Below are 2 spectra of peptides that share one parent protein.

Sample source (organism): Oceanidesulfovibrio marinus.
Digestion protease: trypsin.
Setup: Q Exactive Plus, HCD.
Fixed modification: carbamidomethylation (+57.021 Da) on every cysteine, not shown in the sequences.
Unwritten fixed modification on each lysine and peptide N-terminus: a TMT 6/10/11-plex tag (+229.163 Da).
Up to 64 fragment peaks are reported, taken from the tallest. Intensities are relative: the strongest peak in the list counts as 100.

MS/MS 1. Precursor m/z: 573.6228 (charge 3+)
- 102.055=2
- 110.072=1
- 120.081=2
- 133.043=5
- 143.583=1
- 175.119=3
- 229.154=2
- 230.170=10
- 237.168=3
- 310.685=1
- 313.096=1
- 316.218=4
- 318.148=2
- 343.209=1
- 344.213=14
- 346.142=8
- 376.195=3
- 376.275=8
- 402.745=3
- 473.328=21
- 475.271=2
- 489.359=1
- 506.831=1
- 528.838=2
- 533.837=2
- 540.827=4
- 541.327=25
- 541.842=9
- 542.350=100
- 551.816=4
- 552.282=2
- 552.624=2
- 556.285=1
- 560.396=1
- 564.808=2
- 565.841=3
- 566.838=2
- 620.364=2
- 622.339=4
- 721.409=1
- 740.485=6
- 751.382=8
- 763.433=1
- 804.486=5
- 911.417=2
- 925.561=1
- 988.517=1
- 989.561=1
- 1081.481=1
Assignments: 102.06 = imm. E | 120.08 = imm. F | 133.04 = imm. C(cam) | 230.17 = tag ion | 237.17 = y2²⁺ | 310.69 = y3²⁺ | 376.28 = y1 | 473.33 = y2 | 475.27 = b3 | 620.36 = y3 | 622.34 = b4 | 721.41 = y4 | 751.38 = b5 | 911.42 = b6 | 1081.48 = b8-H2O
Plausible peptides:
1. SGTFECSTM(ox)PK (firm)

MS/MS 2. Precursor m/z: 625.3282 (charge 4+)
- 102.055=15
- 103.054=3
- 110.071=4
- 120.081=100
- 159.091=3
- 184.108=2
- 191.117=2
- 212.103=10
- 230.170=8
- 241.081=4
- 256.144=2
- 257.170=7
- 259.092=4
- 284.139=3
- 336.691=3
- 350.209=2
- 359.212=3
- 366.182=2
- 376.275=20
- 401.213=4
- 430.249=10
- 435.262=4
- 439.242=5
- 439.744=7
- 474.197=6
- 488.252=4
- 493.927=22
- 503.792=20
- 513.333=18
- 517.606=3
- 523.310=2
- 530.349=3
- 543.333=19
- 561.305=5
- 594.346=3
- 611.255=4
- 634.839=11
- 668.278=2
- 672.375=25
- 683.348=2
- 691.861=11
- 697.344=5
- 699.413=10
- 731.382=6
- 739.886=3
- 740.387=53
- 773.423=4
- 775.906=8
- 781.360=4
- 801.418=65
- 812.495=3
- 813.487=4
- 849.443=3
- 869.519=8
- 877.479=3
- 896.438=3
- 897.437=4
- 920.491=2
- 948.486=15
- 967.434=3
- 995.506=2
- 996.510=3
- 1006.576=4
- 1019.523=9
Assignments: 102.06 = imm. E | 110.07 = imm. H | 120.08 = imm. F | 159.09 = imm. W | 184.11 = int. PN-CO | 212.10 = int. PN | 230.17 = tag ion | 241.08 = int. EE-H2O | 257.17 = y2²⁺ | 259.09 = int. EE | 350.21 = y3²⁺ | 359.21 = b1 | 376.28 = y1 | 430.25 = b2 | 435.26 = y5²⁺ | 474.20 = int. PNFD | 493.93 = y10³⁺ | 503.79 = y6²⁺ | 513.33 = y2 | 517.61 = y11³⁺ | 543.33 = b3 | 561.31 = y7²⁺ | 611.26 = int. PNFDH | 634.84 = y8²⁺ | 668.28 = int. PNFDHG | 672.38 = b4 | 683.35 = y9-NH3²⁺ | 691.86 = y9²⁺ | 699.41 = y3 | 731.38 = y10-H2O²⁺ | 740.39 = y10²⁺ | 773.42 = a5 | 775.91 = y11²⁺ | 801.42 = b5 | 812.50 = y4 | 849.44 = y12²⁺ | 869.52 = y5 | 920.49 = a6 | 948.49 = b6 | 1006.58 = y6 | 1019.52 = b7
Plausible peptides:
1. EALEEFAPNFDHGLWHK (firm)
Probable co-eluting peptide: VGM(ox)DTFVPWAM(ox)K, 3+, precursor 624.67. Ions: 523.31 = y2 | 594.35 = y3 | 877.48 = y5 | 896.44 = b6 | 995.51 = b7

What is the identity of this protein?
Glucose-6-phosphate 1-dehydrogenase (zwf, A0A6P1ZBF2).

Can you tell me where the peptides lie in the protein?
SGTFECSTMPK (16-26), EALEEFAPNFDHGLWHK (84-100).

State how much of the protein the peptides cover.
28 of the 527 residues, or 5%.